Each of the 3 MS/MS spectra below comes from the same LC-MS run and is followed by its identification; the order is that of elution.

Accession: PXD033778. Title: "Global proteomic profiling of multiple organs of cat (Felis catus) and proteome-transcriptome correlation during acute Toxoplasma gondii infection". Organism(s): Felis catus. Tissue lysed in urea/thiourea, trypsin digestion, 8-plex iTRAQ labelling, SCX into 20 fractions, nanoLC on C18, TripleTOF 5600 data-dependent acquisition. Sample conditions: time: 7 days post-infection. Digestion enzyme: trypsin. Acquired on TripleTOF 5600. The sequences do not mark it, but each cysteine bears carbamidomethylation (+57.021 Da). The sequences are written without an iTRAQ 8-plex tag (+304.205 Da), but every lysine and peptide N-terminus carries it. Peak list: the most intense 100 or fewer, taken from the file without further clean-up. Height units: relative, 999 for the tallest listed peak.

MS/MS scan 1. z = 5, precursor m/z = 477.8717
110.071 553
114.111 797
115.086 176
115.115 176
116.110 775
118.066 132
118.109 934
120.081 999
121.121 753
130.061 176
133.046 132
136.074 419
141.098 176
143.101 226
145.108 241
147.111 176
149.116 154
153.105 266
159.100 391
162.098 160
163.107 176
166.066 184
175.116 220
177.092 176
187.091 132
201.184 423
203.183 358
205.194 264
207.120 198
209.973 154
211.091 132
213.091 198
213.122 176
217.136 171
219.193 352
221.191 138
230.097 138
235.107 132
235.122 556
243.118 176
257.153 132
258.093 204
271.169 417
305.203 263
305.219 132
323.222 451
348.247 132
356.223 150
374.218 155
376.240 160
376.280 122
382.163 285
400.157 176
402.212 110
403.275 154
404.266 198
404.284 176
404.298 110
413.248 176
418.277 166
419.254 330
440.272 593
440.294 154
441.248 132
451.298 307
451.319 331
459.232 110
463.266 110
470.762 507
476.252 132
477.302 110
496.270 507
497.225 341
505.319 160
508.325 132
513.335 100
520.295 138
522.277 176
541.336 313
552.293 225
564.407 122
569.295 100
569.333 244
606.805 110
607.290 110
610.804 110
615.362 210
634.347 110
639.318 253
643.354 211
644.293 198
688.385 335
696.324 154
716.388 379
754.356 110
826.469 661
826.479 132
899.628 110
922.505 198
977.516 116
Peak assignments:
| m/z | ion |
|---|---|
| 118.109 | tag reporter |
| 114.111 | tag reporter |
| 116.110 | tag reporter |
| 121.121 | tag reporter |
| 826.469 | b5 |
| 110.071 | imm(H) |
| 271.169 | b2++ |
| 451.319 | y1 |
| 541.336 | b2 |
| 922.505 | y5 |
| 115.115 | tag reporter |
| 404.284 | b1 |
| 356.223 | b4++ |
| 376.280 | a1 |
| 463.266 | b6++ |
| 513.335 | a2 |
What it could be:
#1 VHLGDVISIQPCPDVK - high, 90%
Cleavages seen: 7 of 15

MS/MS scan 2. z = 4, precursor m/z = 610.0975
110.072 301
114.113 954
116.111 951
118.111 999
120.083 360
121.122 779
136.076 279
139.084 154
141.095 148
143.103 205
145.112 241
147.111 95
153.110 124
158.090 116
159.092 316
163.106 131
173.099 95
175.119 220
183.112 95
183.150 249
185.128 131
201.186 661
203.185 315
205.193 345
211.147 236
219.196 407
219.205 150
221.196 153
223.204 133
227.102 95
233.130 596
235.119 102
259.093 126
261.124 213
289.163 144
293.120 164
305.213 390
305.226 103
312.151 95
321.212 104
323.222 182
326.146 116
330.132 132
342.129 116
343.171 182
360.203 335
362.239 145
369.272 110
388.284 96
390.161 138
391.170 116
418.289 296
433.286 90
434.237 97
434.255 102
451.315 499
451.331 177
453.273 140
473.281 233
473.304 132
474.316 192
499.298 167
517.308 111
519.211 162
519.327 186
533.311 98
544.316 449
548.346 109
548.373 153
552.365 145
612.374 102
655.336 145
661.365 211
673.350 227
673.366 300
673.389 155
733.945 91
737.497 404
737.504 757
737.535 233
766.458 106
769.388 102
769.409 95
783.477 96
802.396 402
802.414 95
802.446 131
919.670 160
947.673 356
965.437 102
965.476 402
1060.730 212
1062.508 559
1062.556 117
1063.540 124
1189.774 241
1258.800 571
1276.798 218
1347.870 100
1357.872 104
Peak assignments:
| m/z | ion |
|---|---|
| 118.111 | tag reporter |
| 114.113 | tag reporter |
| 116.111 | tag reporter |
| 121.122 | tag reporter |
| 737.504 | b1 |
| 1258.800 | b6-H2O |
| 1062.508 | y9 |
| 544.316 | y5 |
| 965.476 | y8 |
| 305.213 | whole tag |
| 360.203 | y3 |
| 673.366 | y6 |
| 136.076 | imm(Y) |
| 1189.774 | b5 |
| 473.281 | y4 |
| 175.119 | y1 |
| 1276.798 | b6 |
| 1060.730 | b4 |
| 343.171 | y3-NH3 |
| 519.211 | int(PYEE) |
| 919.670 | a3 |
| 289.163 | y2 |
| 453.273 | int(PLLE) |
| 158.090 | y1-NH3 |
| 1357.872 | b7-H2O |
| 802.414 | y7 |
What it could be:
#1 KPLLESVPYEEALANR - very high, 99%
Cleavages seen: 13 of 15

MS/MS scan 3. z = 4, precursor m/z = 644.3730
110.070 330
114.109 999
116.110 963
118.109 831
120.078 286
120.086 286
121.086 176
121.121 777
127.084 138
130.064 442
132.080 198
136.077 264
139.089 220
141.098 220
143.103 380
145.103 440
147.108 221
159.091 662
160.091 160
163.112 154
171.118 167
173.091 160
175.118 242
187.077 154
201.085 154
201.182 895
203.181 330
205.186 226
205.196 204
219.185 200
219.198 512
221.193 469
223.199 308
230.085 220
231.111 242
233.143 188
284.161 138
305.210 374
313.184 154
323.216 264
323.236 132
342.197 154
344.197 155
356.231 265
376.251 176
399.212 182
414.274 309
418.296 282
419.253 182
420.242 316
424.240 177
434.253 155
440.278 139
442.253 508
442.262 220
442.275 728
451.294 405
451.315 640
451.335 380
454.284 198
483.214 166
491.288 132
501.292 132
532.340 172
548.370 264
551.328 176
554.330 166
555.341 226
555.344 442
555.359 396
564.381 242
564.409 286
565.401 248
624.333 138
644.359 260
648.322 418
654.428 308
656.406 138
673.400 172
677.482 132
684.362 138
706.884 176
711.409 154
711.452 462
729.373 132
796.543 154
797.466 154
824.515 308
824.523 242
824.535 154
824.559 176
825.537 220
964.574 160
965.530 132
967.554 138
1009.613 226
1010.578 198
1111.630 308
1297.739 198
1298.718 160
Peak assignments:
| m/z | ion |
|---|---|
| 114.109 | tag reporter |
| 116.110 | tag reporter |
| 118.109 | tag reporter |
| 121.121 | tag reporter |
| 442.275 | b1 |
| 159.091 | imm(W) |
| 451.315 | y1 |
| 711.452 | b4 |
| 555.359 | b2 |
| 110.070 | imm(H) |
| 414.274 | a1 |
| 654.428 | b3 |
| 564.409 | y2 |
| 356.231 | b4++ |
| 1010.578 | y16++ |
| 1297.739 | b9 |
| 796.543 | a5 |
| 824.535 | b5 |
| 677.482 | y3 |
What it could be:
#1 HLVGLWTADNVTATNLLK - very high, 99%
Cleavages seen: 9 of 17